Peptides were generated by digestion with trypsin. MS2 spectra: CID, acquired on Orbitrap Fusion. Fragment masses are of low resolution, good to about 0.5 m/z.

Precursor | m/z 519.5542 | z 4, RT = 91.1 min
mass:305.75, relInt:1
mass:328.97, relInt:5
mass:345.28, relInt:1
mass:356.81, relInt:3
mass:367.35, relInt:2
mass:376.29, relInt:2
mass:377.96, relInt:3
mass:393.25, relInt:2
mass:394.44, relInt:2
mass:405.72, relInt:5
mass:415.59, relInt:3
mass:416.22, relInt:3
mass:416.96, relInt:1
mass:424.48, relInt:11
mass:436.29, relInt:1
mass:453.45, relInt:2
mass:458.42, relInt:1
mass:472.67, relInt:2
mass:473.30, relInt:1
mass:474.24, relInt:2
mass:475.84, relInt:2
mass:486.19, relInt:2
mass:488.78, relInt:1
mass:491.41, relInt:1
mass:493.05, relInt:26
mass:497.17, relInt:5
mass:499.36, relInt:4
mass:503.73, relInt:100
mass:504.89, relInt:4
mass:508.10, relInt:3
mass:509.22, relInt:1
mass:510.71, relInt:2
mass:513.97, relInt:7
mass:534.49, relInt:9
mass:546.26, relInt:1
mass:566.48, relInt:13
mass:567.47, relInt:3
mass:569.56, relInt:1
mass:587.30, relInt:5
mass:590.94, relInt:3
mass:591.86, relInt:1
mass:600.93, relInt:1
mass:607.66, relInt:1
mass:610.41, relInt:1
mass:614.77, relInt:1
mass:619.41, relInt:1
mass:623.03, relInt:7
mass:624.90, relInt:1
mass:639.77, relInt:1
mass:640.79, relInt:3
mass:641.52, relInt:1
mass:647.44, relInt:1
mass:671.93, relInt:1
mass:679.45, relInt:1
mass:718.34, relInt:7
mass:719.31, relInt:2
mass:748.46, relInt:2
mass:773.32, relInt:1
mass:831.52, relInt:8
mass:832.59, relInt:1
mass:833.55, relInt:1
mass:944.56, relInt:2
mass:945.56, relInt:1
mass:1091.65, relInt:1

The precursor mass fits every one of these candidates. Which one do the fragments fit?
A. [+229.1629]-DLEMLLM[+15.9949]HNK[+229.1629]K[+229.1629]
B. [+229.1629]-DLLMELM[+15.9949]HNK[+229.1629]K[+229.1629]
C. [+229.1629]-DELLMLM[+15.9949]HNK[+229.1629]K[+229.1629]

Answer: A

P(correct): 99%
Peak identities:
y2^2+ 367.35
b5^2+ 416.22
y3^2+ 424.48
y7^3+ 453.45
b6^2+ 472.67
y4^2+ 493.05
y5^2+ 566.48
b3 587.30
y6^2+ 623.03
b4 718.34
b4 isotope 719.31
b5 831.52
b5 isotope 832.59